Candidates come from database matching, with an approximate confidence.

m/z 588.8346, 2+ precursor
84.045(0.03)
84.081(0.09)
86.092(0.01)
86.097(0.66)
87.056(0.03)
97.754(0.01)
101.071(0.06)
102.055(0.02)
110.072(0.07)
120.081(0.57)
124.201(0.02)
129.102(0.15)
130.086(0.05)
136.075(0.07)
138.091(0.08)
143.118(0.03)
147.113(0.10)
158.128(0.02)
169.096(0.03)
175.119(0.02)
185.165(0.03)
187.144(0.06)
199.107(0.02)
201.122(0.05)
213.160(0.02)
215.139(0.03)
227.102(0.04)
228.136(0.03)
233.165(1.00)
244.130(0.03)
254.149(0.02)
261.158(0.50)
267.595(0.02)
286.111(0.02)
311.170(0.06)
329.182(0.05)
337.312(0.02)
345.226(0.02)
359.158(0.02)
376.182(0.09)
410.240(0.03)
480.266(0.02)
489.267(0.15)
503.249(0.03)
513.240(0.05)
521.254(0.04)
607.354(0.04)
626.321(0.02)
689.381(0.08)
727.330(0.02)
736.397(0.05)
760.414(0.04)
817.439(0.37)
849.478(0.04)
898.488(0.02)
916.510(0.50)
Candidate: FIVGATVLDNK
Confidence: high
Precursor mass error: -0.3 ppm | Share of listed intensity explained: 80% | Taxon: Flavobacterium johnsoniae | Observed mass: 1175.655 Da | Order not fixed by the main ion series: F1-I2, T6-V7
Peaks accounted for:
84.081	K-NH3 immonium
86.097	L/I immonium
87.056	N immonium
120.081	F immonium
129.102	y1-H2O
130.086	y1-NH3
147.113	y1
185.165	internal IV-CO
201.122	internal TV
213.160	internal IV
228.136	internal VGA
233.165	a2
244.130	y2-NH3
261.158	b2
329.182	internal VGAT
359.158	y3-NH3
376.182	y3
489.267	y4
689.381	y6
760.414	y7
817.439	y8
916.510	b9

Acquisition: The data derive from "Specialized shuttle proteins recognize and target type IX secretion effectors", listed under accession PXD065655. Material from Flavobacterium johnsoniae was analysed. Conditions of this sample: strain: CJ1827 (streptomycin-resistant derivative of ATCC 17061); material: cell lysate; medium: Casitone Yeast Extract (CYE); extract: anti-GFP co-immunoprecipitation after DSSO cross-linking. enzyme=trypsin. Measured on Q Exactive Plus. Charge deconvolution was applied to those fragments whose charge was readable.